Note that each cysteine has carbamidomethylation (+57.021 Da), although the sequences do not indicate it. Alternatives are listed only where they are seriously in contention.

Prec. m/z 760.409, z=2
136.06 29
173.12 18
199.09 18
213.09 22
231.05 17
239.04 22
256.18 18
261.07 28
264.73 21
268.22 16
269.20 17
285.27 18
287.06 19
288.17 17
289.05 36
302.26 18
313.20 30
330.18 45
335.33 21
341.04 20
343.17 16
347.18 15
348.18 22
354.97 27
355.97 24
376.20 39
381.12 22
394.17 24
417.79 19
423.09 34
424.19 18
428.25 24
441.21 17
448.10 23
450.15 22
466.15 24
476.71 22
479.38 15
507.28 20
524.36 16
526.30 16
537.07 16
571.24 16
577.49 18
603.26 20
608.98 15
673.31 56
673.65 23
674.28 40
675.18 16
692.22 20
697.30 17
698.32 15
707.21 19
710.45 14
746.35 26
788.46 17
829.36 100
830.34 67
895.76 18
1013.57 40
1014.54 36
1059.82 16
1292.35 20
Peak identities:
- 673.31: y7
- 829.36: y9
- 1013.57: y11
- 231.05: b2
- 394.17: b3
- 507.28: b4
- 213.09: b2-H2O
- 376.20: b3-H2O
- 136.06: Y immonium
- 830.34: y9 13C
Peptide candidates:
1. ETYIALGVPATSAAR, high
Mods: none; Chemical formula: C67H110N18O22; Calculated monoisotopic mass: 1518.8042 Da; Bond coverage: 5 of 14; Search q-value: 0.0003; Source protein: Phycobilisome protein (Tery_0998, Q117E8); Location: 115-129; Species: Trichodesmium erythraeum; Residues whose order the peaks leave open: E1-T2, A5-L6, G7-V8, P9-R15

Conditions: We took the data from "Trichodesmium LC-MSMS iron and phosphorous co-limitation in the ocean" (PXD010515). Species of origin: Trichodesmium erythraeum IMS101. Sample details: strain: IMS101. Enzyme: trypsin. MS used: Orbitrap Fusion. MS2 resolution: low (0.5 m/z tolerance).